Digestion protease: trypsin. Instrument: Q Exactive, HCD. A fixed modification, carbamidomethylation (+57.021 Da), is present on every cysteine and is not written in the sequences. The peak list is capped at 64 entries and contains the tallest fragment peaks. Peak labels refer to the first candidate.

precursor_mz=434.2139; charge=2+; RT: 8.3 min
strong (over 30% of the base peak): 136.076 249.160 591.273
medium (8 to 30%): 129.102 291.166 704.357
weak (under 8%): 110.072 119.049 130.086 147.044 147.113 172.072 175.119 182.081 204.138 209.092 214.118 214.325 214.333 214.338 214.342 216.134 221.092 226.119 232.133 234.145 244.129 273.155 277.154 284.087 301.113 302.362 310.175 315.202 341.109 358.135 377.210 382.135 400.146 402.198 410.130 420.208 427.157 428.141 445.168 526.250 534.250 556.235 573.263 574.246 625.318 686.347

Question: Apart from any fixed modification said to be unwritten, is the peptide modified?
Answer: The answer is no.

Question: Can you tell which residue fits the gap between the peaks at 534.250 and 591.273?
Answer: A gap of 57.023 fits glycine (G), residue mass 57.021.

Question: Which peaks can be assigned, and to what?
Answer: 129.10: y1-H2O, 130.09: y1-NH3, 136.08: immonium Y, 147.11: y1, 172.07: internal-GN, 216.13: y2-H2O, 234.15: y2, 249.16: a2, 273.16: y3-H2O, 277.15: b2, 291.17: y3, 301.11: internal-GNE, 358.14: internal-GNEG, 402.20: y4-H2O, 420.21: y4, 534.25: y5, 573.26: y6-H2O, 574.25: y6-NH3, 591.27: y6, 686.35: y7-H2O, 704.36: y7

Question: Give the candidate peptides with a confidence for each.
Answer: YIGNEGSK
Probability correct: 99%